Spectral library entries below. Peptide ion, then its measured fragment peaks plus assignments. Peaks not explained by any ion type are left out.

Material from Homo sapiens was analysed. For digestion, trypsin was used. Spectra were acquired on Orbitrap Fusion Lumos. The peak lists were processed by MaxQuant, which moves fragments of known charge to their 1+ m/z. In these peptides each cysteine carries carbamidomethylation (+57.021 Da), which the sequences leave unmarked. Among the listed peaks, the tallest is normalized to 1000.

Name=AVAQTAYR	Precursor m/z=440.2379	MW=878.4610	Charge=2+
[136.076, 33](imm Y) [143.118, 438](a2) [171.113, 237](b2) [175.119, 69](y1) [200.103, 59](int. AQ)
[242.150, 35](b3) [310.661, 28](y5-H2O++) [338.181, 19](y2) [400.217, 75](int. VAQT) [409.220, 68](y3)
[510.267, 326](y4) [621.302, 42](y5-NH3) [638.325, 232](y5) [691.350, 58](y6-H2O) [692.341, 47](y6-NH3)
[709.362, 1000](y6)
Certainty: almost certain